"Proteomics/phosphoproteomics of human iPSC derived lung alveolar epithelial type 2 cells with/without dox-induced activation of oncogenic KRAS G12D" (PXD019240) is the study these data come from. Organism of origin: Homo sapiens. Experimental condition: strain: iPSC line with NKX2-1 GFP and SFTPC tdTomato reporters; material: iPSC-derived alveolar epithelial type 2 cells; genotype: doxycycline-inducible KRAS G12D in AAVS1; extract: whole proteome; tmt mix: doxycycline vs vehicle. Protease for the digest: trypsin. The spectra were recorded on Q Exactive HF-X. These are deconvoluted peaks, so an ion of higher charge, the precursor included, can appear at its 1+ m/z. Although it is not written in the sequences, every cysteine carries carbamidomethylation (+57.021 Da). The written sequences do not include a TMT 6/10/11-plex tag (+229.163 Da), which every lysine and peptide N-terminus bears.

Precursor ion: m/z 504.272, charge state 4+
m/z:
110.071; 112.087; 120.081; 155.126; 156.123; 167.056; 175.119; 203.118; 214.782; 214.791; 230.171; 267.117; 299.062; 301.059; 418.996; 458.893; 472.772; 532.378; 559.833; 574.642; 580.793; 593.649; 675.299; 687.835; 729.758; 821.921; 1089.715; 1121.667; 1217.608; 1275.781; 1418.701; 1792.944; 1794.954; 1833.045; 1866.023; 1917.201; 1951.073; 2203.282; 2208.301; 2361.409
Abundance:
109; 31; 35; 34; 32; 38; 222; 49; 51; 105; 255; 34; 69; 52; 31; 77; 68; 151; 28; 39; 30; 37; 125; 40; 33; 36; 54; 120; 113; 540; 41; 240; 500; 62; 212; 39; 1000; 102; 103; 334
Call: M(ox)CSDGEKAEKR
Est. probability: 0.90
Other candidates: none in contention
Modified residues: oxidation on M1
Elemental formula: C74[13C]12H147N20[15N]3O27S2
Matched intensity: 27%
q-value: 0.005
Taxon: Homo sapiens
Neutral mass: 2013.059 Da
Annotated peaks: 112.087 = imm R-NH3, 175.119 = y_1, 230.171 = whole tag, 532.378 = y_2, 675.299 = b_4-CH4SO, 1089.715 = y_5, 1275.781 = y_7, 1418.701 = b_9-CH4SO